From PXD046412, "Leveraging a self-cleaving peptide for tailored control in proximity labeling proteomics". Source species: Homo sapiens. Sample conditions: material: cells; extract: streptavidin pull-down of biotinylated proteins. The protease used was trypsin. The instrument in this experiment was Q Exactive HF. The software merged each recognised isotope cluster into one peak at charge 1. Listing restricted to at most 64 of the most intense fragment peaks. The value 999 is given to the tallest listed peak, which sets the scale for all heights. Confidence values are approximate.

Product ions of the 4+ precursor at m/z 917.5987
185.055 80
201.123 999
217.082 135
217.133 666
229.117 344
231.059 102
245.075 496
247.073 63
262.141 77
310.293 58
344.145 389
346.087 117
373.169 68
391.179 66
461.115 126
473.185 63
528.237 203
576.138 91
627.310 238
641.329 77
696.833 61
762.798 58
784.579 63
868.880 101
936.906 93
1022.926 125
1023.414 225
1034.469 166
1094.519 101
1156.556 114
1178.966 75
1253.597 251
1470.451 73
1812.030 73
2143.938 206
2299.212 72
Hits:
1) DLDEMDDDDDDDDVGDHDDDHPGMEVVLHEDK | 90%
Molecular formula: C145H211N39O69S2
Calculated monoisotopic mass: 3666.3642 Da
Cleavages seen: 12 of 31
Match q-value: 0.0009
Taxon: Homo sapiens
Measured neutral mass: 3666.366 Da
Order taken from the database: D1-L2, M5-D13, G15-D16, H17-H21, G23-V27, D31-K32
Fragment matches:
201.123	a2
217.082	internal DE-CO
229.117	b2
231.059	internal DD
245.075	internal DE
247.073	internal MD
262.141	y2
344.145	b3
346.087	internal DDD
373.169	y3-H2O
391.179	y3
461.115	internal DDDD
473.185	b4
528.237	y4
627.310	y11++
641.329	y5
936.906	y16++
1022.926	y18++
1156.556	y10
1178.966	y21-NH3++
1253.597	y11
2143.938	y19